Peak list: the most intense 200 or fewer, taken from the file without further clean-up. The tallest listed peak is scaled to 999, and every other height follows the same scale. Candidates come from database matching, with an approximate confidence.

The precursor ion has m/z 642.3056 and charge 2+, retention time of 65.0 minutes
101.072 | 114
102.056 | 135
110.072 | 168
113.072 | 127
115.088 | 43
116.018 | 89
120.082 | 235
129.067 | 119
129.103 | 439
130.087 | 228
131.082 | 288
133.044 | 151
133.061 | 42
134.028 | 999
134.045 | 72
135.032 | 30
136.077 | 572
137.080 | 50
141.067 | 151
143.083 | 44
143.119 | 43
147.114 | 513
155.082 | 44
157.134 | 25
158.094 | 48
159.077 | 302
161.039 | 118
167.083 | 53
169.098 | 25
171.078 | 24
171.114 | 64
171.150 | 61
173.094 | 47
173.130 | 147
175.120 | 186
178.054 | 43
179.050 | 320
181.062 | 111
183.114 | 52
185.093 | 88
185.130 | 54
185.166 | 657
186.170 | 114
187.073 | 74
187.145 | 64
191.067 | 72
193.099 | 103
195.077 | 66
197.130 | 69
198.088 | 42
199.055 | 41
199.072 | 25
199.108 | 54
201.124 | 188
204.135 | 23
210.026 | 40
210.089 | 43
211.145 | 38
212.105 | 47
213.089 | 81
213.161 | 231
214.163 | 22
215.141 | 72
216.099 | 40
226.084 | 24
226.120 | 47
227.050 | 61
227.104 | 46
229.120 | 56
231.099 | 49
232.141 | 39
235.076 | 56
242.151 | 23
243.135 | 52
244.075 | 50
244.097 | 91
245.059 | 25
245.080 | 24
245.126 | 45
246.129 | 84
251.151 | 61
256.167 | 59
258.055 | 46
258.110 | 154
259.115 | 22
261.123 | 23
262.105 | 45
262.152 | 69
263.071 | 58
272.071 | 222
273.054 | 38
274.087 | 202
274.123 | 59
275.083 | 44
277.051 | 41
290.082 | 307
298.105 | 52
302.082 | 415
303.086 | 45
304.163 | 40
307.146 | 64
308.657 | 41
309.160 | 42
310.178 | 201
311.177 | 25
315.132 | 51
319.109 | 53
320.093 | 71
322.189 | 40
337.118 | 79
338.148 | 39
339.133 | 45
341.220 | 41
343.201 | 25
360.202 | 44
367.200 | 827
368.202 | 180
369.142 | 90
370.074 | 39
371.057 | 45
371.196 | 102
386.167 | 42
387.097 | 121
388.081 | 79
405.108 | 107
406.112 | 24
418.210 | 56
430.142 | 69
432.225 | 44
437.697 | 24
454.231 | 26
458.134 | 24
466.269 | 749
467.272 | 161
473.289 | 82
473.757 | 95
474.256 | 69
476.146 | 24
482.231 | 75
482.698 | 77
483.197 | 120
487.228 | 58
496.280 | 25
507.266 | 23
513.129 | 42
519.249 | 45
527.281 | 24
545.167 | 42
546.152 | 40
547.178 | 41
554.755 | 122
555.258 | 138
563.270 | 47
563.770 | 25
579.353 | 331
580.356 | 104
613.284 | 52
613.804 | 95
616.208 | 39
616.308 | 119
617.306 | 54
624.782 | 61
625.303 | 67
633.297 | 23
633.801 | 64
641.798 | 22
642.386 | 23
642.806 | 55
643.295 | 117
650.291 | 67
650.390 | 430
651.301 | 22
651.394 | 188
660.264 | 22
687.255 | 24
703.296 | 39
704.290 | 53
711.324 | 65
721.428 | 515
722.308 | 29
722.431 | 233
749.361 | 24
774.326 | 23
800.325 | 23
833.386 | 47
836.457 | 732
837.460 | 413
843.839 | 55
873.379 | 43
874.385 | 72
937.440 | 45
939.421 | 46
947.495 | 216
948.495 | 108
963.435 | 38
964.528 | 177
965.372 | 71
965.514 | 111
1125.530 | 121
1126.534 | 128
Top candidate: GTC(cam)Q(deam)DAAIVGYK 99%
Molecular formula: C54H86N14O20S; Mass error: +8.0 ppm; Share of listed intensity explained: 44%; Backbone bonds with an ion: 10 of 11; Species: Homo sapiens; Residues the ladder does not order: G1-T2
Peak annotations:
m/z 129.10: y1-18
m/z 130.09: y1-17
m/z 131.08: a2
m/z 133.04: imm. C(cam)
m/z 136.08: imm. Y
m/z 137.08: imm. Y 13C
m/z 141.07: b2-18
m/z 147.11: y1
m/z 159.08: b2
m/z 256.17: int AAI
m/z 258.11: int DAA
m/z 259.12: int DAA 13C
m/z 310.18: y2
m/z 319.11: b3
m/z 341.22: int AIVG
m/z 367.20: y3
m/z 368.20: y3 13C
m/z 371.20: int DAAI
m/z 405.11: int C(cam)Q(deam)D
m/z 406.11: int C(cam)Q(deam)D 13C
m/z 430.14: b4-18
m/z 466.27: y4
m/z 467.27: y4 13C
m/z 476.15: int C(cam)Q(deam)DA
m/z 545.17: b5-18
m/z 546.15: b5-17
m/z 554.76: y10-17^2+
m/z 555.26: y10-17^2+ 13C
m/z 563.27: y10^2+
m/z 563.77: y10^2+ 13C
m/z 579.35: y5
m/z 580.36: y5 13C
m/z 616.21: b6-18
m/z 633.30: p-18^2+
m/z 650.39: y6
m/z 651.39: y6 13C
m/z 721.43: y7
m/z 722.43: y7 13C
m/z 800.33: b8-18
m/z 836.46: y8
m/z 837.46: y8 13C
m/z 947.50: y9-18
m/z 948.50: y9-18 13C
m/z 1125.53: y10
m/z 1126.53: y10 13C

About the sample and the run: Sample species: Homo sapiens. The sample: method: Q Exactive, LC-MS/MS. The fragments were produced by HCD.